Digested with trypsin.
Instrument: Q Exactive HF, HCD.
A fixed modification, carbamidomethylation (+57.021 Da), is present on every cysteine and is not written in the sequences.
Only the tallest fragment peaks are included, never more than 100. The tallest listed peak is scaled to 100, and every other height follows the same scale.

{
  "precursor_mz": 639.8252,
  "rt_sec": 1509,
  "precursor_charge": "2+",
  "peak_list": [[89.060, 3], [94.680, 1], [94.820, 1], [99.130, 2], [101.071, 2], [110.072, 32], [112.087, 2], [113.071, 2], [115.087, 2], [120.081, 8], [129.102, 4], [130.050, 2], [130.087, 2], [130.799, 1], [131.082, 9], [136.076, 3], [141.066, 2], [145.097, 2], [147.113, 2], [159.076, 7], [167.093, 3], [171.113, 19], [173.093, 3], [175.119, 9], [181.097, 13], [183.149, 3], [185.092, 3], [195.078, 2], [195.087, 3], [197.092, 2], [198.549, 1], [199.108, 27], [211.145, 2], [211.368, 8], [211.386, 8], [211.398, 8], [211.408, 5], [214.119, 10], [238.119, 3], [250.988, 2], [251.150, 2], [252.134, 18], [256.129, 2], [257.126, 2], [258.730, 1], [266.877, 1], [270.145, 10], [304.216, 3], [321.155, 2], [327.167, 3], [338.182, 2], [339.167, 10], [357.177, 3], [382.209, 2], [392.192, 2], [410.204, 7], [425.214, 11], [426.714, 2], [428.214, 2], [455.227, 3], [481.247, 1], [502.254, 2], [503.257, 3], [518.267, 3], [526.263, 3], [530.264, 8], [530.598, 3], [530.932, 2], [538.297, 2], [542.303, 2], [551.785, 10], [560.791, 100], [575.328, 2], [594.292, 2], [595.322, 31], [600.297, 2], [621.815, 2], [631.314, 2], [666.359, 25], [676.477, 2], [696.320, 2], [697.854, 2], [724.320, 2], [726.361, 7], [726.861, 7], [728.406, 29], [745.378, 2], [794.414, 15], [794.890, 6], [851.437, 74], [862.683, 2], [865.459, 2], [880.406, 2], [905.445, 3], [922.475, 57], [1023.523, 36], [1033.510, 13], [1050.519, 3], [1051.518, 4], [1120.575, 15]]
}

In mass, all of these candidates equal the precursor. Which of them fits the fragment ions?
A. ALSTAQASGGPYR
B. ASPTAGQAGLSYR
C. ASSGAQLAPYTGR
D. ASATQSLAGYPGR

ASPTAGQAGLSYR, option B.

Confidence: confident
Fragment annotation: 560.791 (y11++) | 851.437 (y8) | 922.475 (y9) | 1023.523 (y10) | 595.322 (y5) | 199.108 (internal-PT) | 666.359 (y6) | 171.113 (internal-GL) | 252.134 (internal-PTA-H2O) | 1120.575 (y11) | 794.414 (y7) | 181.097 (internal-PT-H2O) | 425.214 (y3) | 339.167 (b4-H2O) | 270.145 (internal-PTA) | 551.785 (y11-H2O++) | 131.082 (a2) | 175.119 (y1) | 410.204 (b5-H2O) | 159.076 (b2) | 357.177 (b4) | 327.167 (internal-PTAG) | 503.257 (y10-H2O++) | 136.076 (imm Y) | 455.227 (internal-PTAGQ) | 173.093 (internal-TA) | 526.263 (internal-PTAGQA) | 238.119 (b3-H2O) | 185.092 (internal-SP) | 905.445 (y9-NH3) | 145.097 (internal-TA-CO) | 321.155 (y2-NH3) | 338.182 (y2) | 141.066 (b2-H2O) | 428.214 (b5) | 631.314 (prec-NH3++) | 724.320 (b9-NH3) | 101.071 (imm Q) | 112.087 (imm R-NH3) | 538.297 (y4) | 256.129 (b3) | 257.126 (internal-AGQ)